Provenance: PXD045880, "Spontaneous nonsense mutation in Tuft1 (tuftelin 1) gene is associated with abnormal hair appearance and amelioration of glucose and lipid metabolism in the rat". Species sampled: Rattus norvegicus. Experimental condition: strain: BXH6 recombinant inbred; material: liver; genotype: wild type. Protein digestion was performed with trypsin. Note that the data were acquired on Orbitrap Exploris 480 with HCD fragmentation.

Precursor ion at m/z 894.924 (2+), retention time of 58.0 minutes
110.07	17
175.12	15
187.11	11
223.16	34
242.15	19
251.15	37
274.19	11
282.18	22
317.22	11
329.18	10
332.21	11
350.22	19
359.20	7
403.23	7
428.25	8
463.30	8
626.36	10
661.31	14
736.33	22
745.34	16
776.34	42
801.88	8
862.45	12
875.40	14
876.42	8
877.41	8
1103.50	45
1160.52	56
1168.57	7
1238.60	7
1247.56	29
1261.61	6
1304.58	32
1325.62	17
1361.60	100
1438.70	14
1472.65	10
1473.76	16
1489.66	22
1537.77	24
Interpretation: VSIQGGSGPMVDEEEVR
Estimated probability: 99%
Lower-ranked matches: none in contention
Modifications: none; Elemental formula: C73H121N21O29S; Theoretical neutral mass: 1787.8360 Da; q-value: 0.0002; Observed mass: 1787.833 Da; Order not fixed by the main ion series: V1-S2, P9-M10
Fragment ions: y1 (175.12); y2 (274.19); y3 (403.23); y5 (661.31); y6 (776.34); y7 (875.40); y9 (1103.50); y10 (1160.52); y11 (1247.56); y12 (1304.58); y13 (1361.60); y14 (1489.66); y14++ (745.34); y15++ (801.88); b2 (187.11); b4 (428.25); y14-H2O++ (736.33); b3-H2O (282.18); internal IQ (242.15); internal SIQ (329.18)